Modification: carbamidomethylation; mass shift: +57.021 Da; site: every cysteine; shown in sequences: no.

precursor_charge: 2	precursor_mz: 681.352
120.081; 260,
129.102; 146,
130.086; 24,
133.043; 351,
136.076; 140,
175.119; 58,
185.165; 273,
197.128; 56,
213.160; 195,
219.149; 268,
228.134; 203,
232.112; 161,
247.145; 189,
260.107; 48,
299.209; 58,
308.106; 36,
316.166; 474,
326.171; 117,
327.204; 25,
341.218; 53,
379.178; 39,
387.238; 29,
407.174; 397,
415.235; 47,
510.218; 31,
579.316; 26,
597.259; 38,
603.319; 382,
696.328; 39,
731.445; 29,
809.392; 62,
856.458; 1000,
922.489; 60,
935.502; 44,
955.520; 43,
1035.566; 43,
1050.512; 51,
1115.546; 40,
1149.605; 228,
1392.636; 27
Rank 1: VFCVPGVPVEMK
How sure: 0.90
PTMs: only the fixed ones
Matched intensity: 62%
Bond coverage: 5 of 11
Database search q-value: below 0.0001
Source protein: Putative molybdopterin binding protein (NVIE_021140, A0A060HSC6)
Position in protein: 150-161
Peaks accounted for: {"y5": 603.319, "y8": 856.458, "y10": 1115.546, "b2": 247.145, "b3": 407.174, "b9": 955.520, "y1-H2O": 129.102, "y1-NH3": 130.086, "a2": 219.149, "a3": 379.178, "internal VP": 197.128, "internal CV-CO": 232.112, "internal CV": 260.107, "internal FC": 308.106, "internal PVE": 326.171, "internal PGVPVE": 579.316, "immonium F": 120.081, "immonium C(cam)": 133.043}

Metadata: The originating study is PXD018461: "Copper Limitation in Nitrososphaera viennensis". Derived from Nitrososphaera viennensis EN76. Sample details: strain: EN76; material: cells; treatment: copper limitation (TETA chelator); time: 13 days; extract: TRIzol protein extract. Digestion protease: trypsin. Spectra from Q Exactive Plus. Charge deconvolution was applied to those fragments whose charge was readable.